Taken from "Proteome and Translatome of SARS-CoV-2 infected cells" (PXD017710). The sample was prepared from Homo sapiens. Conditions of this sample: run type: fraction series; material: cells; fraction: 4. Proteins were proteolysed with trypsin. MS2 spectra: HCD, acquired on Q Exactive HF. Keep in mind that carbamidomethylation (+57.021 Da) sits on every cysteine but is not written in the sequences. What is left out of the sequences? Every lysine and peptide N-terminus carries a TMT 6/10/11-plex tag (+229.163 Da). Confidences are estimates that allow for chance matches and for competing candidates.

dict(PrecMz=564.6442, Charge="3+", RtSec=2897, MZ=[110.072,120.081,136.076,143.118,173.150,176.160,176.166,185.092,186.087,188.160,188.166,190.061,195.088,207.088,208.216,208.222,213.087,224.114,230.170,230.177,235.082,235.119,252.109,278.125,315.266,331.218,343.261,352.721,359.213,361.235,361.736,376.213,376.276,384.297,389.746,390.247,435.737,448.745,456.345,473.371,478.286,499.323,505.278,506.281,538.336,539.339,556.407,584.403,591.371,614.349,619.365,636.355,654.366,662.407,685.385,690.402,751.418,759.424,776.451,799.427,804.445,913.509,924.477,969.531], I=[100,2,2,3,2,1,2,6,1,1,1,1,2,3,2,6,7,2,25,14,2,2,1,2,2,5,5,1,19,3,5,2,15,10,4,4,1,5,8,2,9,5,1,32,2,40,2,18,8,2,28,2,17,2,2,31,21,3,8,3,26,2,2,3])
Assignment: EFIANHPDYK, probability 0.99
PTMs: only the fixed ones; Chemical formula: C73[13C]8H120N16[15N]2O21; Calculated mass: 1690.9085 Da; Precursor mass error: +1.4 ppm; Precursor neutral mass: 1690.911 Da; Order taken from the database: none
Peak identities:
110.072,immonium H
120.081,immonium F
136.076,immonium Y
185.092,PD-CO internal
186.087,AN internal
213.087,PD internal
224.114,NH-CO internal
230.170,tag ion
235.119,HP internal
252.109,NH internal
331.218,a(1)
359.213,b(1)
376.213,y(4)++
376.276,y(1)
435.737,y(5)-H2O++
478.286,a(2)
506.281,b(2)
539.339,y(2)
591.371,a(3)
619.365,b(3)
636.355,y(3)-H2O
654.366,y(3)
662.407,a(4)
690.402,b(4)
751.418,y(4)
776.451,a(5)
804.445,b(5)
924.477,b(6)-NH3